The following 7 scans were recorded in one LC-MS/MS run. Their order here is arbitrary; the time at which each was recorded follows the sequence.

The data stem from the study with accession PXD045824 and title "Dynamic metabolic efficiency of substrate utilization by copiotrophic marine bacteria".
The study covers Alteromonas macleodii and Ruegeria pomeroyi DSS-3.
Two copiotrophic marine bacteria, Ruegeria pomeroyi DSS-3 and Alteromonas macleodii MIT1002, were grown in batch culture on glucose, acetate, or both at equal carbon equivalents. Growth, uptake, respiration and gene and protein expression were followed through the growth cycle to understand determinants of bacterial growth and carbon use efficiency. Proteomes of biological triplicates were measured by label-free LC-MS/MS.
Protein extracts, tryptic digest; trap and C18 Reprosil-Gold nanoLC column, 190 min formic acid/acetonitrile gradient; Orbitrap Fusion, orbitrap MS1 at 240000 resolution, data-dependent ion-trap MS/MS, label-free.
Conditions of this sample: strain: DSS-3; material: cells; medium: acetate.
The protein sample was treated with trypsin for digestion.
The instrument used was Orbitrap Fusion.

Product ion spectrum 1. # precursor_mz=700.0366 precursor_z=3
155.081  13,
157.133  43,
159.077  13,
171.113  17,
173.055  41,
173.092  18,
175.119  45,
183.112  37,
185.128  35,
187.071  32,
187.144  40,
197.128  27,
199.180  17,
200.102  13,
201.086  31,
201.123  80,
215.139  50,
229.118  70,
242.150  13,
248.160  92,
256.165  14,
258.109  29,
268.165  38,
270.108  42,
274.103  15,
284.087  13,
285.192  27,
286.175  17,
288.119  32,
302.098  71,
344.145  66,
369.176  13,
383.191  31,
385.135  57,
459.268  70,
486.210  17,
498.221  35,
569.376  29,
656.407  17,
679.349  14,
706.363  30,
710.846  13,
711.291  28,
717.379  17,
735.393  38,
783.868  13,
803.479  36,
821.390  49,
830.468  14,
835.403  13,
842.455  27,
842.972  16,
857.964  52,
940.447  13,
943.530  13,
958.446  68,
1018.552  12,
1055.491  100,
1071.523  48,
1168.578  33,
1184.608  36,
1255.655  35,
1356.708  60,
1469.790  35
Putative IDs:
#1 LDDATIITALLHDTIEDTK [high, 99%]
Ion assignments: 248.16 = y2+; 706.36 = y6+; 821.39 = y7+; 958.45 = y8+; 1071.52 = y9+; 1184.61 = y10+; 1255.66 = y11+; 1356.71 = y12+; 1469.79 = y13+; 735.39 = y13++; 842.46 = y15++; 229.12 = b2+; 344.15 = b3+; 173.09 = y3-H2O++; 940.45 = y8-H2O+; 498.22 = b5-H2O+; 201.12 = a2+; 268.17 = internal ATI-H2O; 270.11 = internal DAT-H2O; 286.18 = internal ATI; 288.12 = internal DAT; 302.10 = internal DDA
RT: 140.0 min

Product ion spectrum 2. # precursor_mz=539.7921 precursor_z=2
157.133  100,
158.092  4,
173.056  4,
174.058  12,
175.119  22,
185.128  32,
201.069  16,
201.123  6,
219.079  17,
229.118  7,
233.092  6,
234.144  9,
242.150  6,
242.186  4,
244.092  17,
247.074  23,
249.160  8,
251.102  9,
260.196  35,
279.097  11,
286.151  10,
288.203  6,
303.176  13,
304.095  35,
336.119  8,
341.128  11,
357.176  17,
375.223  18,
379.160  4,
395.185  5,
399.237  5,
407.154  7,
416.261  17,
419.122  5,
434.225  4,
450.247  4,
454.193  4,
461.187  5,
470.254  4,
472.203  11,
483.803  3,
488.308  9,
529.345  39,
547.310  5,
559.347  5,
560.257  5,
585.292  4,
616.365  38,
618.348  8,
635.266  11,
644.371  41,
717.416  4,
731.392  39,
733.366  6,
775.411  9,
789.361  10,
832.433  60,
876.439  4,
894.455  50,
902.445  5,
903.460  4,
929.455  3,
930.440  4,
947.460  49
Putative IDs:
#1 ALYDGALDLK [high, 99%]
Ion assignments: 260.20 = y2+; 375.22 = y3+; 488.31 = y4+; 559.35 = y5+; 616.37 = y6+; 731.39 = y7+; 894.46 = y8+; 185.13 = b2+; 242.19 = y2-H2O+; 876.44 = y8-H2O+; 157.13 = a2+; 242.15 = internal GAL; 244.09 = internal DGA; 336.12 = internal YDG; 357.18 = internal DGAL; 407.15 = internal YDGA
Likely interfering peptide: DAHHVTGALVALAESK (3+), giving 234.14 = y2+; 434.23 = y4+; 461.19 = b4+; 547.31 = y5+; 560.26 = b5+; 618.35 = y6+; 717.42 = y7+; 789.36 = b8+; 902.45 = b9+
RT: 87.8 min

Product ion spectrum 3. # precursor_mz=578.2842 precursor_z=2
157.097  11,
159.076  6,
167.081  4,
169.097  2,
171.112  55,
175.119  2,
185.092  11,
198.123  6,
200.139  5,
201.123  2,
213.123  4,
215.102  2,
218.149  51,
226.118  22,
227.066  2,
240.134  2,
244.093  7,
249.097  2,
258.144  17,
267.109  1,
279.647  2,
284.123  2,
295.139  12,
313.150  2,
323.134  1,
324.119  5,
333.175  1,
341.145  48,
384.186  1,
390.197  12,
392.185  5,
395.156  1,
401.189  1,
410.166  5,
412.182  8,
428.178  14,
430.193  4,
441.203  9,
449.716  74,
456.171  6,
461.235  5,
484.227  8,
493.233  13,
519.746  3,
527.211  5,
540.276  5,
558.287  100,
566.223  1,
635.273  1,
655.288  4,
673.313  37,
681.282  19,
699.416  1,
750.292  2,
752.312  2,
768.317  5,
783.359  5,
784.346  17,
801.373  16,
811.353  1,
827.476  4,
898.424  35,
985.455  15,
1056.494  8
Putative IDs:
#1 VASPQDPAGDAK [high, 99%]
Ion assignments: 218.15 = y2+; 333.18 = y3+; 390.20 = y4+; 461.24 = y5+; 558.29 = y6+; 279.65 = y6++; 673.31 = y7+; 801.37 = y8+; 401.19 = y8++; 898.42 = y9+; 449.72 = y9++; 985.46 = y10+; 493.23 = y10++; 1056.49 = y11+; 171.11 = b2+; 258.14 = b3+; 200.14 = y2-H2O+; 201.12 = y2-NH3+; 540.28 = y6-H2O+; 783.36 = y8-H2O+; 784.35 = y8-NH3+; 392.19 = y8-H2O++; 441.20 = y9-NH3++; 484.23 = y10-H2O++; 519.75 = y11-H2O++; 240.13 = b3-H2O+; 157.10 = internal SP-CO; 159.08 = internal AS; 167.08 = internal SP-H2O; 169.10 = internal PA; 185.09 = internal SP; 198.12 = internal PQ-CO; 226.12 = internal PQ; 244.09 = internal QD; 284.12 = internal DPA; 295.14 = internal SPQ-H2O; 313.15 = internal SPQ; 341.15 = internal PQD; 384.19 = internal ASPQ; 412.18 = internal QDPA; 428.18 = internal SPQD
RT: 37.6 min

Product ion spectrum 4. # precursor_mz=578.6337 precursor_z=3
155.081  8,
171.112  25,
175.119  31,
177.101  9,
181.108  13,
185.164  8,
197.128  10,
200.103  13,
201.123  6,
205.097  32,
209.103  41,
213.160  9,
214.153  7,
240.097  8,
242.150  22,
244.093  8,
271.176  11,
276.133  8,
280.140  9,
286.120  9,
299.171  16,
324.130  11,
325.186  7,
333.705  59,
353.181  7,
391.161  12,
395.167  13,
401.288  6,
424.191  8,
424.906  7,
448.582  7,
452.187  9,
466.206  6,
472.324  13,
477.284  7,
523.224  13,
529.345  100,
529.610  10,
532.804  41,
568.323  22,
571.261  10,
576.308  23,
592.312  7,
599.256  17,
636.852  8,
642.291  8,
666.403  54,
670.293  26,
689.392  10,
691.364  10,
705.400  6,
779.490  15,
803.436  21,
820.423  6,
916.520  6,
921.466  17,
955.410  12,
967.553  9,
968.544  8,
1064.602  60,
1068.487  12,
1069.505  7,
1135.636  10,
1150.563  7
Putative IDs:
#1 FGADAHAPGMLHGAILR [high, 99%]
Ion assignments: 175.12 = y1+; 401.29 = y3+; 472.32 = y4+; 529.35 = y5+; 666.40 = y6+; 333.71 = y6++; 779.49 = y7+; 967.55 = y9+; 1064.60 = y10+; 532.80 = y10++; 1135.64 = y11+; 568.32 = y11++; 636.85 = y12++; 529.61 = y16+++; 205.10 = b2+; 276.13 = b3+; 391.16 = b4+; 599.26 = b6+; 670.29 = b7+; 955.41 = b10+; 1068.49 = b11+; 271.18 = y2-NH3+; 177.10 = a2+; 571.26 = a6+; 155.08 = internal PG; 181.11 = internal AH-CO; 209.10 = internal AH; 242.15 = internal GAI; 244.09 = internal GAD; 280.14 = internal AHA; 286.12 = internal PGM; 324.13 = internal DAH; 395.17 = internal ADAH
RT: 79.8 min

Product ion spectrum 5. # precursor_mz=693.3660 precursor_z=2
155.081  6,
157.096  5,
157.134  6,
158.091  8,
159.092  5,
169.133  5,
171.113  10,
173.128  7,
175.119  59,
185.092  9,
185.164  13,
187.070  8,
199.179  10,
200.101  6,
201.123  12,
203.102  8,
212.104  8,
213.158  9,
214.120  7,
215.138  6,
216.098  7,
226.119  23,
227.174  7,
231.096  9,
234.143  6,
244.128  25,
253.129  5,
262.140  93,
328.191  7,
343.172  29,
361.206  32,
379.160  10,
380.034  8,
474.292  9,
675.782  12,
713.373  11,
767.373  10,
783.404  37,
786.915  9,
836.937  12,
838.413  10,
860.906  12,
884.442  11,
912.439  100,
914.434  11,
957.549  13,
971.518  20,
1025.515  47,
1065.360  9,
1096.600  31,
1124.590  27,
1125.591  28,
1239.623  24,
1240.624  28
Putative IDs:
#1 GERPTLEEIVDK [high, 99%]
Ion assignments: 262.14 = y2+; 361.21 = y3+; 474.29 = y4+; 187.07 = b2+; 343.17 = b3+; 783.40 = b7+; 912.44 = b8+; 1025.52 = b9+; 1124.59 = b10+; 1239.62 = b11+; 244.13 = y2-H2O+; 884.44 = a8+; 1096.60 = a10+; 185.16 = internal IV-CO; 213.16 = internal IV; 215.14 = internal TL; 1125.59 = b10+ M+1; 1240.62 = b11+ M+1
RT: 76.1 min

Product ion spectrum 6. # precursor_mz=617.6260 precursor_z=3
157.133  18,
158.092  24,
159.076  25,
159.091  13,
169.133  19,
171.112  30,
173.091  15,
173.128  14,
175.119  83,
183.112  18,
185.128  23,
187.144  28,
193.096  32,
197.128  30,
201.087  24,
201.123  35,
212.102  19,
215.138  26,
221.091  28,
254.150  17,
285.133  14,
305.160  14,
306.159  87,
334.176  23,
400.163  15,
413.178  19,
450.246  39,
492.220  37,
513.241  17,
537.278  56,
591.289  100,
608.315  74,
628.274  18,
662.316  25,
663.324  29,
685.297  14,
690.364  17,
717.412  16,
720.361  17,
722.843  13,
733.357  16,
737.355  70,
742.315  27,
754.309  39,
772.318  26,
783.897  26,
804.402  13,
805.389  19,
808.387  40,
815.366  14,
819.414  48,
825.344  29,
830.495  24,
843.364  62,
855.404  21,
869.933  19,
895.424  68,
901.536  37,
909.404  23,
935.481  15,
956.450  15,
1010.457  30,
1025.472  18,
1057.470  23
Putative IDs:
#1 HFDLDGSALSAEASGAFR [high, 99%]
Ion assignments: 175.12 = y1+; 450.25 = y4+; 537.28 = y5+; 608.32 = y6+; 737.36 = y7+; 808.39 = y8+; 895.42 = y9+; 285.13 = b2+; 400.16 = b3+; 513.24 = b4+; 628.27 = b5+; 685.30 = b6+; 772.32 = b7+; 843.36 = b8+; 956.45 = b9+; 158.09 = y1-NH3+; 305.16 = y2-NH3+; 591.29 = y6-NH3+; 754.31 = b7-H2O+; 825.34 = b8-H2O+; 413.18 = b8-H2O++; 1025.47 = b10-H2O+; 815.37 = a8+; 157.13 = internal AL-CO; 159.08 = internal SA; 173.09 = internal AE-CO; 173.13 = internal LS-CO; 183.11 = internal LS-H2O; 185.13 = internal AL; 201.09 = internal AE; 201.12 = internal LS
RT: 101.3 min

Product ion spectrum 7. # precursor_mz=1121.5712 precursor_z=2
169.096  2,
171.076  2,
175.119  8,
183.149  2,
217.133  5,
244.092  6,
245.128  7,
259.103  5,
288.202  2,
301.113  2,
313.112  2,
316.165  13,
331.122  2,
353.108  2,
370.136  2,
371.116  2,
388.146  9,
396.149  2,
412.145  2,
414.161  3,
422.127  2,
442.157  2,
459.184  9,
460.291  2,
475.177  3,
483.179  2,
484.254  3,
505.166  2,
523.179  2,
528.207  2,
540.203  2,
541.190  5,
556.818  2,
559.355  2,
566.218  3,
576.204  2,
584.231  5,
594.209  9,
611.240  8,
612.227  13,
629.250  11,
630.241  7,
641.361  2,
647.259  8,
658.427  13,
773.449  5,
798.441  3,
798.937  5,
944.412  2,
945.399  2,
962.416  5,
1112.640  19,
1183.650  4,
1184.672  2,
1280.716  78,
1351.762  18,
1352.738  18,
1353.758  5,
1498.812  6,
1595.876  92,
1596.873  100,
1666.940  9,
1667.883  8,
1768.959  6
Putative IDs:
#1 SGNESTAPFAPAPIEDVVTAIR [high, 99%]
Ion assignments: 175.12 = y1+; 288.20 = y2+; 460.29 = y4+; 559.36 = y5+; 658.43 = y6+; 773.45 = y7+; 1112.64 = y10+; 1183.65 = y11+; 1280.72 = y12+; 1351.76 = y13+; 1498.81 = y14+; 1595.88 = y15+; 798.44 = y15++; 259.10 = b3+; 388.15 = b4+; 475.18 = b5+; 647.26 = b7+; 962.42 = b10+; 370.14 = b4-H2O+; 371.12 = b4-NH3+; 629.25 = b7-H2O+; 630.24 = b7-NH3+; 944.41 = b10-H2O+; 945.40 = b10-NH3+; 169.10 = internal AP; 217.13 = internal PF-CO; 244.09 = internal NE; 245.13 = internal PF; 301.11 = internal GNE; 313.11 = internal NES-H2O; 316.17 = internal APF; 331.12 = internal NES; 484.25 = internal PFAPA; 1596.87 = y15+ M+1
RT: 123.8 min